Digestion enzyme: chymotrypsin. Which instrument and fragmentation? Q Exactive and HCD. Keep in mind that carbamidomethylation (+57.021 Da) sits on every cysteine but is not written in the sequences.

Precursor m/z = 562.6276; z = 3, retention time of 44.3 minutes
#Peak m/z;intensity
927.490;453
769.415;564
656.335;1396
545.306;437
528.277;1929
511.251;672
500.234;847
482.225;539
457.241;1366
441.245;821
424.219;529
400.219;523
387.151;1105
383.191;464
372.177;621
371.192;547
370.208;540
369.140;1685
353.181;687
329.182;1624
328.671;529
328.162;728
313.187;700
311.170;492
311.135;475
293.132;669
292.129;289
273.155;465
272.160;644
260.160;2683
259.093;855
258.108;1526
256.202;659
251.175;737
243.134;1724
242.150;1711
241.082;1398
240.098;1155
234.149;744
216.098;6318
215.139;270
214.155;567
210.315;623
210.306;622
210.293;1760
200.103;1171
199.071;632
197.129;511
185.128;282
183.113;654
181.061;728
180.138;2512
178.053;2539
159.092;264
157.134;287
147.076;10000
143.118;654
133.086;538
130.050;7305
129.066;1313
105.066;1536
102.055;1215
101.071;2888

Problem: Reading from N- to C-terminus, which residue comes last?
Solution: Glutamine, Q.

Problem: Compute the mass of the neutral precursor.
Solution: Applying (m/z − 1.00728) × 3 yields 1684.861 Da.

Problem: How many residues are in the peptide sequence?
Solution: Length: 15 residues.

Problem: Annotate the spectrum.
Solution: 101.071 -> Imm-Q, 102.055 -> Imm-E, 129.066 -> y1-H2O, 130.050 -> y1-NH3, 147.076 -> y1, 157.134 -> internal AL-CO, 185.128 -> internal AL, 199.071 -> b2-NH3, 200.103 -> internal QA, 216.098 -> b2, 240.098 -> internal EQ-H2O, 241.082 -> internal EE-H2O, 242.150 -> y2-H2O, 243.134 -> y2-NH3, 258.108 -> internal EQ, 259.093 -> internal EE, 260.160 -> y2, 272.160 -> internal ISA, 311.170 -> b3-H2O, 313.187 -> internal IQA, 328.162 -> internal QAQ, 329.182 -> b3, 369.140 -> internal EEQ-H2O, 370.208 -> y3-H2O, 371.192 -> y3-NH3, 372.177 -> internal LEE, 387.151 -> internal EEQ, 400.219 -> internal AQIS, 441.245 -> internal QIQA, 457.241 -> b4, 500.234 -> y4-NH3, 511.251 -> b5-NH3, 528.277 -> b5, 656.335 -> b6, 769.415 -> b7, 927.490 -> b9

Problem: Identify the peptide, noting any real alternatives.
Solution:
1. SQIQAQISALEEQLQ (99%)

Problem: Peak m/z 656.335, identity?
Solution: m/z 656.335: b6, the first 6 residues (SQIQAQ), charge 1+.

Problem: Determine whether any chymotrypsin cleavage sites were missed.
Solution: 2 left uncut: after L10 and L14.

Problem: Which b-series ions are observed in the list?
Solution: b2, b3, b4, b5, b6, b7 and b9.

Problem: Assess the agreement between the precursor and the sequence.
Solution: Referenced to the computed m/z of 562.6283, the error is -1.3 ppm.